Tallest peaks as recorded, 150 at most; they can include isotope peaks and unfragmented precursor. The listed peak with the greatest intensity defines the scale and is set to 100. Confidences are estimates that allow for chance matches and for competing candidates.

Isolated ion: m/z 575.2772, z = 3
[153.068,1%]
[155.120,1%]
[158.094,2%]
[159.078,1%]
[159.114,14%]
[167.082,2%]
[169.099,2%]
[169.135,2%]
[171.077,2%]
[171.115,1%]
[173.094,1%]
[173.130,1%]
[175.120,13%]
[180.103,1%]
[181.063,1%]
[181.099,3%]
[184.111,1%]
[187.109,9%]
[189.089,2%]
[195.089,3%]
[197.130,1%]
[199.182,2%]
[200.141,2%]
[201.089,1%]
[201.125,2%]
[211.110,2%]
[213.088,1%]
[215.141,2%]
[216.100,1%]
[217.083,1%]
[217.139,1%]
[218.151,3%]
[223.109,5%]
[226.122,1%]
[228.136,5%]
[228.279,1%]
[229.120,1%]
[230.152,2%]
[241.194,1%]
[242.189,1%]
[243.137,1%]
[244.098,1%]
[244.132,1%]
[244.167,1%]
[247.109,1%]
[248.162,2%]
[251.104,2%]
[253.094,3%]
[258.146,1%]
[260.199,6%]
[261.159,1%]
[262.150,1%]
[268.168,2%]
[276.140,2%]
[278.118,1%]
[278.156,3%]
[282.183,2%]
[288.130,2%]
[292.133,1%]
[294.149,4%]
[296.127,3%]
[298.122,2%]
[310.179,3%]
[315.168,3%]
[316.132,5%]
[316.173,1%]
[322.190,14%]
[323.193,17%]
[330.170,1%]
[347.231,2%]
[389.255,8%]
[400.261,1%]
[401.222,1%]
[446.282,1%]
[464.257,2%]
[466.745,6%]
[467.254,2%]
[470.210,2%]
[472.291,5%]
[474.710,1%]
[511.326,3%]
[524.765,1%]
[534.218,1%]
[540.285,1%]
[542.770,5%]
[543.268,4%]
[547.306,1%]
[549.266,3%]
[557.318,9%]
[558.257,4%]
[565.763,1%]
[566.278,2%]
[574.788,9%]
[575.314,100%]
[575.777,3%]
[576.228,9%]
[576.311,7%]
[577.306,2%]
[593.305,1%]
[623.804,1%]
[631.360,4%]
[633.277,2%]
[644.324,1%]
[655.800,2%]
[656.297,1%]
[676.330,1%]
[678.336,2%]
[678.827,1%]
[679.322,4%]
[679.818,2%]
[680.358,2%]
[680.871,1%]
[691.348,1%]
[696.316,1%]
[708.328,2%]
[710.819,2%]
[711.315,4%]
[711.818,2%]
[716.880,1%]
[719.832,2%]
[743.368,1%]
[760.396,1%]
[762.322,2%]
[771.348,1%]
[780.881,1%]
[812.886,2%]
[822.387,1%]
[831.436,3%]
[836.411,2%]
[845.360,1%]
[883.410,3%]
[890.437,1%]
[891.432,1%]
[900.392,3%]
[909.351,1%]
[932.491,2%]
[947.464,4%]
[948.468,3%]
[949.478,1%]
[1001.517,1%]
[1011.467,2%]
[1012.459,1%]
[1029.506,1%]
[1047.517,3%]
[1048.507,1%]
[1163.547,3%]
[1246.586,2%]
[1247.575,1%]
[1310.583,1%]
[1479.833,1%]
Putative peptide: VSVQMN[Deamidated]NDKNEGLM[Oxidation]K
Probability correct: 0.20
Alternative assignments: VSVQM[Oxidation]N[Deamidated]NDKNEGLMK (0.15); VSVQM[Oxidation]NNDKN[Deamidated]EGLMK (0.10); VSVQM[Oxidation]NN[Deamidated]DKNEGLMK (0.10); none of these (0.45)
Measured neutral mass: 1722.810 Da
Matched peaks for the leading candidate:
159.114 → a2
169.099 → b2-H2O
187.109 → b2
230.152 → y2-CH4SO
268.168 → b3-H2O
276.140 → y2-H2O
294.149 → y2
400.261 → y4-CH4SO
464.257 → y4
593.305 → y5
655.800 → y11++
656.297 → y11++ isotope
710.819 → y12-H2O++
711.315 → y12-NH3++
711.818 → y12-NH3++ isotope
719.832 → y12++
780.881 → y14-CH4SO++
812.886 → y14++
1246.586 → y11-CH4SO
1310.583 → y11

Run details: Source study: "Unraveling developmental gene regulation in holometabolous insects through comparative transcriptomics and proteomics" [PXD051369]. Organism: Bombyx mori. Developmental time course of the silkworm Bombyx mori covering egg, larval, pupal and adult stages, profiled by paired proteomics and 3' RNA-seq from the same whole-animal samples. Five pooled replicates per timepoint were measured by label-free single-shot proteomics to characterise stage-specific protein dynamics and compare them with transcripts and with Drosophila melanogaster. Conditions of this sample: material: whole animal; time: egg, freshly laid (white); stage: egg. Protein cleavage by trypsin. Recorded with HCD fragmentation (instrument: Orbitrap Exploris 480).